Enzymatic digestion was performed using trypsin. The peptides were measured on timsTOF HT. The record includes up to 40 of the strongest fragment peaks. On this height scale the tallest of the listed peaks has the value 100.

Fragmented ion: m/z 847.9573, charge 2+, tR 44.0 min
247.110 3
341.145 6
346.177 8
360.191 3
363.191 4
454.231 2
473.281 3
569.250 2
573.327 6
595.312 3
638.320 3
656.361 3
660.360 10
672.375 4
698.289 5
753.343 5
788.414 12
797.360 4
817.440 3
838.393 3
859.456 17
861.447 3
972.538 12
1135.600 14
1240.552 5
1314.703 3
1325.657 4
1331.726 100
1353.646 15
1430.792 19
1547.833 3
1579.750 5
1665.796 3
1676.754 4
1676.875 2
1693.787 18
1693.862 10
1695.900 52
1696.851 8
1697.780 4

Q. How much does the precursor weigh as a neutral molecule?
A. 1693.900 Da, i.e. (m/z − 1.00728) × 2.

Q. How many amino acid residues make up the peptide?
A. A total of 15 residues.

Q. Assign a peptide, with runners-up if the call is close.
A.
* YTVPVYIAQSPISEK (prob. 99%)

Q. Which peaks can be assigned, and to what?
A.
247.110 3 b2-H2O
341.145 6 none
346.177 8 b3-H2O
360.191 3 internal-PVY
363.191 4 y3
454.231 2 none
473.281 3 internal-PVYI
569.250 2 none
573.327 6 y5
595.312 3 none
638.320 3 none
656.361 3 none
660.360 10 y6
672.375 4 internal-PVYIAQ
698.289 5 none
753.343 5 none
788.414 12 y7
797.360 4 none
817.440 3 none
838.393 3 none
859.456 17 y8
861.447 3 none
972.538 12 y9
1135.600 14 y10
1240.552 5 none
1314.703 3 b12-H2O
1325.657 4 none
1331.726 100 y12
1353.646 15 none
1430.792 19 y13
1547.833 3 none
1579.750 5 none
1665.796 3 none
1676.754 4 none
1676.875 2 none
1693.787 18 none
1693.862 10 none
1695.900 52 none
1696.851 8 none
1697.780 4 none

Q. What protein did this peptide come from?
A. TlpA family protein disulfide reductase (D1632_16635, A0A3M7L5F5), residues 123 to 137; number of other genes with the same peptide: 1.

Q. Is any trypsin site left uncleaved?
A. It has none.

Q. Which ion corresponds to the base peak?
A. m/z 1331.726 is assigned as y12, that is, the last 12 residues (PVYIAQSPISEK), charge 1+.

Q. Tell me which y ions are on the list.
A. y3, y5, y6, y7, y8, y9, y10, y12 and y13.